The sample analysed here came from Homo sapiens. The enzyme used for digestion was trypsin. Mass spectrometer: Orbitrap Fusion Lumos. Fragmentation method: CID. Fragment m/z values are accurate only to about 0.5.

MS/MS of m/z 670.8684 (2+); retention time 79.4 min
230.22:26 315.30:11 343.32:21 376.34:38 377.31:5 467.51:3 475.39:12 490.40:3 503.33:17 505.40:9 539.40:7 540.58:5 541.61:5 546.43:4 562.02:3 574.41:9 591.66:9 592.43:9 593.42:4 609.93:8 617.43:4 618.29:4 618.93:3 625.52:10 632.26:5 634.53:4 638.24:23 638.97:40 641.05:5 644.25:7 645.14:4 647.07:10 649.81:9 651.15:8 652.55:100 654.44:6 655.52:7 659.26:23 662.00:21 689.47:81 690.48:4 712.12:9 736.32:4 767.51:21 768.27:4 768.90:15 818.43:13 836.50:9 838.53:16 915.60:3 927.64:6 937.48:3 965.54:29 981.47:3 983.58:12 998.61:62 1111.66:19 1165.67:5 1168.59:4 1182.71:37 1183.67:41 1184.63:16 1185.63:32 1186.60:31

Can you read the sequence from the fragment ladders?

The neutral mass is 1339.722 Da for the 2+ precursor at m/z 670.8684.

y series read C-terminus first; origin at water plus a proton (19.018):
y1 376.34: +357.32 = K(+229.16)
y2 505.40: +129.06 = E
y3 652.55: +147.15 = F
y4 767.51: +114.96 = D
y5 838.53: +71.02 = A
y6 998.61: +160.08 = C(+57.02)
Final y -> MH+: 342.12 = L/I with the terminal +229.16

b ladder, read from the N-terminal end, beginning with a proton (1.007):
b1 343.32: +342.31 = L/I with the terminal +229.16
b2 503.33: +160.01 = C(+57.02)
b3 574.41: +71.08 = A
b4 689.47: +115.06 = D
b5 836.50: +147.03 = F
b6 965.54: +129.04 = E
From: last b ion; to: whole peptide (MH+ - H2O); difference: 357.18 = K(+229.16)

[+229.1629]-IC[+57.0215]ADFEK[+229.1629], calculated mass 1339.721 Da, is the peptide that was matched. These steps cannot tell L from I.

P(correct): 99%
Assignments: 376.34 = y1 | 505.40 = y2 | 652.55 = y3 | 767.51 = y4 | 838.53 = y5 | 998.61 = y6 | 343.32 = b1 | 503.33 = b2 | 574.41 = b3 | 689.47 = b4 | 836.50 = b5 | 965.54 = b6 | 634.53 = y3-H2O | 981.47 = y6-NH3 | 818.43 = b5-H2O | 315.30 = a1 | 475.39 = a2 | 546.43 = a3 | 937.48 = a6 | 662.00 = precursor-H2O²⁺ | 377.31 = y1 13C | 690.48 = b4 13C